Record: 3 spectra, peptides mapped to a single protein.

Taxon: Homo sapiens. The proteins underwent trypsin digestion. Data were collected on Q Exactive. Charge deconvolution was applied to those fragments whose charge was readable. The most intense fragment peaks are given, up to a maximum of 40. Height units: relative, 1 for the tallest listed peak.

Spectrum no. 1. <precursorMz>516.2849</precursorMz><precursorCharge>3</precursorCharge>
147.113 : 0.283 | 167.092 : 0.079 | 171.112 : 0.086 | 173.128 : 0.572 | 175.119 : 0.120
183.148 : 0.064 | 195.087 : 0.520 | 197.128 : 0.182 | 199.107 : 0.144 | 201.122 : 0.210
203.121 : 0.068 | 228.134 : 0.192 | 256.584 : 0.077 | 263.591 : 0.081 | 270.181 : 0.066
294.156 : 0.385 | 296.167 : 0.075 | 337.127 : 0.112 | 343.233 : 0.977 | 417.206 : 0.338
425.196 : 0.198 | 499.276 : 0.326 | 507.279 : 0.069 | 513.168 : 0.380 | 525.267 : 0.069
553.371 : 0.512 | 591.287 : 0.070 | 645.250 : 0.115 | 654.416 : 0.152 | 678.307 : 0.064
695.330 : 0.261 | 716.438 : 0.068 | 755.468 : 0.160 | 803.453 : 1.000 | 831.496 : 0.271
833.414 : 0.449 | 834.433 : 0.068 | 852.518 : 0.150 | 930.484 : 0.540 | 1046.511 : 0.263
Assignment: GHVMVNGPTTPIPVK
Certainty: 99%
Annotation: y3 (343.233) | b2 (195.087) | y5 (553.371) | b3 (294.156) | y1 (147.113) | b7 (695.330) | b4 (425.196) | y7 (755.468) | y6 (654.416) | y8 (852.518) | a2 (167.092) | b7-NH3 (678.307)

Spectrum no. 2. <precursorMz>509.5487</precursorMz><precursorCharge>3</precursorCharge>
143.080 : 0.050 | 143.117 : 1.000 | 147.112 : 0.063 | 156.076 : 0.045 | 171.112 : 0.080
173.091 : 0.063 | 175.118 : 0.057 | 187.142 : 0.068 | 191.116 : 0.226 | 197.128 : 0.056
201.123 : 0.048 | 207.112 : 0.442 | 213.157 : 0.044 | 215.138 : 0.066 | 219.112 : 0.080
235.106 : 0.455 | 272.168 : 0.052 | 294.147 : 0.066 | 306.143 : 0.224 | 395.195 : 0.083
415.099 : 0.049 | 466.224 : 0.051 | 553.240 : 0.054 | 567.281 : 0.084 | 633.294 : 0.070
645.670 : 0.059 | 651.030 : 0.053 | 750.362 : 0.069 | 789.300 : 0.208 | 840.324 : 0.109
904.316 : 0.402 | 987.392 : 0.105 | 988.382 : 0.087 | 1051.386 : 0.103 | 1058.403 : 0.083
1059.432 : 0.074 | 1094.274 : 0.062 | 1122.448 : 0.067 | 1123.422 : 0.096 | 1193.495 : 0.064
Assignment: GLYAAFDC[Cysteinyl]TATM[Oxidation]K
Certainty: 90%
Annotation: a2 (143.117) | int YA (235.106) | int YA-CO (207.112) | y7 (904.316) | int AF-CO (191.116) | int YAA (306.143) | y6 (789.300) | y7-CH4SO (840.324) | y8-CH4SO (987.392) | y8 (1051.386) | y5 (567.281) | y3 (395.195) | int AF (219.112) | b2 (171.112) | y2 (294.147) | int TA (173.091) | y1 (147.112) | y4 (466.224) | int AA (143.080)

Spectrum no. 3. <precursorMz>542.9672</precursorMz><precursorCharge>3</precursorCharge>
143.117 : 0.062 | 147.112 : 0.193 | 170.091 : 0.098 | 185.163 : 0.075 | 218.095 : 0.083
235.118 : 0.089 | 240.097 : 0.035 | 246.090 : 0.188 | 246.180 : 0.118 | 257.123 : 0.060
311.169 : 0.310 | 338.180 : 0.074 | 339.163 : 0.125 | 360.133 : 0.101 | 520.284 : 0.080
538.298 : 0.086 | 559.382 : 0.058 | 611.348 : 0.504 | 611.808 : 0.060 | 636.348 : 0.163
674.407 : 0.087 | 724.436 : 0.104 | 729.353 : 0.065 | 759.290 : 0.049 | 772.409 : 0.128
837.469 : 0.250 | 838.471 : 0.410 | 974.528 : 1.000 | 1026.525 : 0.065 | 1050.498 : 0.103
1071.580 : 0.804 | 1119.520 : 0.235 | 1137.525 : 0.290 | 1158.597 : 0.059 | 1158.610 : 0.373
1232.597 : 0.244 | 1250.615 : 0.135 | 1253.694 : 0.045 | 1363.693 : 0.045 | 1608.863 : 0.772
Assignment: QGAVISPHYDSLLVK
Certainty: 99%
Annotation: y8 (974.528) | y9 (1071.580) | y10 (1158.610) | b11-H2O (1137.525) | y7 (837.469) | y1 (147.112) | y11++ (636.348) | b12-H2O (1250.615) | b8-H2O (772.409) | b4-NH3 (339.163) | y2 (246.180) | b10-H2O (1050.498) | int PH (235.118) | y6 (674.407) | b6-H2O (538.298) | b4-H2O (338.180) | b3 (257.123) | y5 (559.382) | b13-H2O (1363.693) | y11-H2O (1253.694) | b3-NH3 (240.097)

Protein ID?
Pyruvate carboxylase, mitochondrial (PC, P11498).

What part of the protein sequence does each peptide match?
QGAVISPHYDSLLVK (414-428), GHVMVNGPTTPIPVK (505-519), GLYAAFDCTATMK (843-855).

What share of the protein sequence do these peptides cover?
43 of its 1178 residues (4%).